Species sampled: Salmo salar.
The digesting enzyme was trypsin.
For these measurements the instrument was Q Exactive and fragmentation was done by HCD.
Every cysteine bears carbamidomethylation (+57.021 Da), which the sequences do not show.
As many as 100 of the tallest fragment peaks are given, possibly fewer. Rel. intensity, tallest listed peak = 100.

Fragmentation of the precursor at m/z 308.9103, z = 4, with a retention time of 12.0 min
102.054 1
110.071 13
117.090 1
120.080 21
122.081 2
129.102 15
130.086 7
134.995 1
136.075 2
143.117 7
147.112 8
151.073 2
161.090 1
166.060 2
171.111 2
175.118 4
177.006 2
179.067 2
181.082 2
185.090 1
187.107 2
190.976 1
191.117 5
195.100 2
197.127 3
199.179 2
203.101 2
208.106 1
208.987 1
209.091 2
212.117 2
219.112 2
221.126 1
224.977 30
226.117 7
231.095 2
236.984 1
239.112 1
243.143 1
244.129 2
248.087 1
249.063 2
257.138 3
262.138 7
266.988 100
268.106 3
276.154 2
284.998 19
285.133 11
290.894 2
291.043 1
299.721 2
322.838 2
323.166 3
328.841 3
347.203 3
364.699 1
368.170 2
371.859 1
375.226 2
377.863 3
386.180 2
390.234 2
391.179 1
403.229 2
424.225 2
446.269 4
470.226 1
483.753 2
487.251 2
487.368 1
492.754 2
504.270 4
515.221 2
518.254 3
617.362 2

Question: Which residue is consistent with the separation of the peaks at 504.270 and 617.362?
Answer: Observed 113.092, residue mass 113.084, matched to leucine or isoleucine (L/I).

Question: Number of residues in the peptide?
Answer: Peptide length = 10 residues.

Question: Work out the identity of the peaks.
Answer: imm. F 120.080, y1-H2O+ 129.102, imm. H 110.071, y1+ 147.112, y2+ 262.138, y1-NH3+ 130.086, y4+ 504.270, y8+++ 328.841, y9+++ 377.863, y3+ 390.234, y2-H2O+ 244.129, y3-NH3++ 187.107, y5+ 617.362, b3-H2O+ 368.170, y4-NH3+ 487.251, int FHTE 515.221, b3+ 386.180, y8-H2O++ 483.753, y8++ 492.754, y7++ 424.225, imm. E 102.054, y6-H2O++ 364.699, a2+ 221.126

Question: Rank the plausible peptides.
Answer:
* TFHTELNKDK - 99%

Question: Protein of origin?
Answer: Complement component C7 (c7b, A0A1S3LH18), residues 225 to 234.

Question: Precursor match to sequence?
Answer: Against the calculated m/z of 308.9122, the error is -6.2 ppm.

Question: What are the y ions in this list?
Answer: y1, y2, y3, y4, y5, y7, y8 and y9.

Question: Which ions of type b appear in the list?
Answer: b3.